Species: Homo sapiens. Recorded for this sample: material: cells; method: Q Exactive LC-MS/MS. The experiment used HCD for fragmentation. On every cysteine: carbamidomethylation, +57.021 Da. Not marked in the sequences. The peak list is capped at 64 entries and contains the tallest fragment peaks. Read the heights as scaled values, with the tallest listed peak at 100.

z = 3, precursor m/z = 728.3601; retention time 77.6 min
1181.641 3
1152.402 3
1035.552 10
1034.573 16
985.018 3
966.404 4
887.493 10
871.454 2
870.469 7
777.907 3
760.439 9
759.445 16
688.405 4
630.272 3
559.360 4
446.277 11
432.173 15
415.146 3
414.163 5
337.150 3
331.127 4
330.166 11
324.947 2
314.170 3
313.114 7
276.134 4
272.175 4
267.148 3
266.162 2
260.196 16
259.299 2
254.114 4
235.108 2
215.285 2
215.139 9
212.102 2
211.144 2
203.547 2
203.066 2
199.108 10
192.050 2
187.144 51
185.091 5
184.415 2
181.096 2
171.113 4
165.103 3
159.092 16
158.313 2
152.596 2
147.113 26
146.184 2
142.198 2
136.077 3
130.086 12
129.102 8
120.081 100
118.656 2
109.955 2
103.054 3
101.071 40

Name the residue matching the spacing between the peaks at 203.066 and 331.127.
Gap of 128.061 observed, consistent with residue mass 128.059 for glutamine (Q).

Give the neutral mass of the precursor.
Subtract 1.00728 from the m/z and multiply the result by 3: 2182.058 Da.

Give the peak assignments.
147.113 y1 +K, 260.196 y2 +I, 446.277 y3 +W, 559.360 y4 +L, 688.405 y5 +E, 759.445 y6 +A, 887.493 y7 +Q, 1034.573 y8 +F, 1181.641 y9 +F, 203.066 b2 +DS, 331.127 b3 +Q, 432.173 b4 +T, 630.272 b6 +PT, 129.102 y1-H2O, 130.086 y1-NH3, 870.469 y7-NH3, 313.114 b3-H2O, 414.163 b4-H2O, 415.146 b4-NH3, 171.113 internal TP-CO, 181.096 internal TP-H2O, 185.091 internal PS, 199.108 internal TP, 276.134 internal FQ, 314.170 internal AEL, 101.071 Q immonium, 120.081 F immonium, 159.092 W immonium

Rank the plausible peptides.
DSQTPTPSSTFFQAELWIK
How sure: 0.99